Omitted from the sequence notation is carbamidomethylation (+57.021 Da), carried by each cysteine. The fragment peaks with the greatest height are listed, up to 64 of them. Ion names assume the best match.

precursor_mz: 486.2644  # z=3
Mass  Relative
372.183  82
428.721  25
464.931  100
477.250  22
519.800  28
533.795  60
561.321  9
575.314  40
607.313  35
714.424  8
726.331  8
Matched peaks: y6+ = 714.424; b5++ = 372.183; b6++ +I = 428.721; b7++ +P = 477.250; b8++ +I = 533.795; b9++ +M[Oxidation] = 607.313; b5-NH3+ = 726.331; parent-CH4SO+++ = 464.931
Ranking:
1. WRREDIPIM[Oxidation]PK 0.99
Modifications: oxidation on M9; Molecular formula: C65H105N19O17S; Calculated mass: 1455.7657 Da; Intensity explained: 81%; Bond coverage: 5 of 10; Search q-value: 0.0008; Precursor neutral mass: 1455.771 Da

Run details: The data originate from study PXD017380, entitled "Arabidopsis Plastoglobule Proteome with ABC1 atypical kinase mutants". Species: Arabidopsis thaliana. Sample conditions: strain: Col-0; time: 2.5 weeks growth; medium: soil, 16 hour photoperiod. Protein cleavage by trypsin. The data come from Q Exactive.